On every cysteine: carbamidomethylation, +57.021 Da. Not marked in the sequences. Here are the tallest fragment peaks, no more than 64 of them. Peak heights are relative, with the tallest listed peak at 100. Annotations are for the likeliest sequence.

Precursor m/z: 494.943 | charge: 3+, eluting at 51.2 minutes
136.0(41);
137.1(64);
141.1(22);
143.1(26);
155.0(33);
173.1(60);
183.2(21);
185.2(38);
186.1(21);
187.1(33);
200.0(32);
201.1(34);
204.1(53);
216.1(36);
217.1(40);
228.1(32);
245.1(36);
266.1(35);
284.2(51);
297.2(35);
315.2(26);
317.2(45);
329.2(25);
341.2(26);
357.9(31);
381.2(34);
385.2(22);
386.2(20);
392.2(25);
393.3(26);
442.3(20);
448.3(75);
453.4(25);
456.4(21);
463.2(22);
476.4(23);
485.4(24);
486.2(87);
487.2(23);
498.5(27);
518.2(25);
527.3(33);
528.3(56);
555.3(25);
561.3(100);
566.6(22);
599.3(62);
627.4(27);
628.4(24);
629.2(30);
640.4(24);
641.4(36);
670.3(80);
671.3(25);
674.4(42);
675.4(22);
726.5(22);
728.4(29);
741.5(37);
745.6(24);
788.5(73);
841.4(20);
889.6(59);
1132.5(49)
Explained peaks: 155.0 = y1; 284.2 = y2; 486.2 = y4; 599.3 = y5; 670.3 = y6; 741.5 = y7; 518.2 = y9 2+; 1132.5 = y10; 448.3 = b4; 137.1 = y1-H2O; 187.1 = a2; 487.2 = y4 M+1; 671.3 = y6 M+1
Possible peptides: {"ITK[+8.0142]PFFAAISDEK[+8.0142]": 0.99}
Chemical formula: C57[13C]12H107N11[15N]4O20
Backbone bonds with an ion: 8 of 12
Protein match: HEAT repeat-containing protein 1 (HEATR1, Q9H583)
Protein's organism: Homo sapiens
Observed mass: 1481.807 Da
Residues the ladder does not order: I1-K3, S10-D11

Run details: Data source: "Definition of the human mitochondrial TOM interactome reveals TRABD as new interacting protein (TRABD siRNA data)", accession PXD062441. The specimen is from Homo sapiens. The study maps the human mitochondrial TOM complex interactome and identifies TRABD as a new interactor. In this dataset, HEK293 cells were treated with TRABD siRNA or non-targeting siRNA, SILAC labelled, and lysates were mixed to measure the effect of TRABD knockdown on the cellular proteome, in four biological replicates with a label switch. SILAC-labelled HEK293 Flp-In T-REx cells, siRNA knockdown for 72 h, equal lysate amounts mixed, urea lysis, reduction/alkylation, tryptic in-solution digestion; Vanquish Neo UHPLC coupled to Orbitrap Ascend Tribrid. The sample: strain: HEK293 Flp-In T-REx; material: whole cell lysate; medium: SILAC DMEM high glucose with 10% dialyzed FBS; time: 72 h after siRNA transfection; silac mix: TRABD siRNA versus non-targeting siRNA. Protein cleavage by trypsin. Spectra were recorded on Orbitrap Ascend using HCD fragmentation. Fragment tolerance: 0.5 m/z.